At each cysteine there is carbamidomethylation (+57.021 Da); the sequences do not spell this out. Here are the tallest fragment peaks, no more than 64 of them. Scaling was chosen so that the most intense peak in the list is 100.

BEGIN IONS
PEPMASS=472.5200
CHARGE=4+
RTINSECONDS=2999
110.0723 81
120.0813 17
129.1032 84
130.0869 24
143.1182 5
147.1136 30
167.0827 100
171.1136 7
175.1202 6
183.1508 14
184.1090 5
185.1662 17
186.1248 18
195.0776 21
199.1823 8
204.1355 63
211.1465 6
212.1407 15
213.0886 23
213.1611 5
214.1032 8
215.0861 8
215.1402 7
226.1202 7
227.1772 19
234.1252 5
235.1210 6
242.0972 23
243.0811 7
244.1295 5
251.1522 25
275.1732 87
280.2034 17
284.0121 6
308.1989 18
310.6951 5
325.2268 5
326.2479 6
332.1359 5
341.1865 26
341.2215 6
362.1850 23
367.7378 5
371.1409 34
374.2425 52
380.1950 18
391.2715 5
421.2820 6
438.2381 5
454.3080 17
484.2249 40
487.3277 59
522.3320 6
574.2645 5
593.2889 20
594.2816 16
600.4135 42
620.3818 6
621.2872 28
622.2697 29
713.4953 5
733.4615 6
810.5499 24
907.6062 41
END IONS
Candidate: QMELHPDKPPILLVAGK selected as M+1 - fairly high, 90%
Formula: C86H144N22O23S | Matched intensity: 77% | Bonds covered: 9 of 16 | Observed mass: 1886.051 Da (M+1 peak) | Order not fixed by the main ion series: Q1-K8
Annotated peaks:
110.07,imm H
129.10,y1-H2O
130.09,y1-NH3
143.12,internal-VA-CO
147.11,y1
171.11,internal-VA
183.15,internal-PI-CO
185.17,internal-LV-CO
186.12,y2-H2O
199.18,internal-IL-CO
204.14,y2
211.15,internal-PI
213.09,internal-PD
213.16,internal-LV
227.18,internal-IL
235.12,internal-HP
242.10,b2-H2O
243.08,b2-NH3
244.13,internal-DK
251.15,internal-LH
275.17,y3
308.20,internal-PPI
326.25,internal-LLV
341.19,internal-PDK
341.22,internal-LVAG
362.19,internal-ELH-H2O
371.14,b3-H2O
374.24,y4
380.20,internal-ELH
421.28,internal-PPIL
438.24,internal-PDKP
454.31,y9(2+)
484.22,b4-H2O
487.33,y5
600.41,y6
621.29,b5-H2O
622.27,b5-NH3
713.50,y7
810.55,y8
907.61,y9

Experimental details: organism=Homo sapiens. Protein cleavage by trypsin. MS2 fragmentation method: HCD.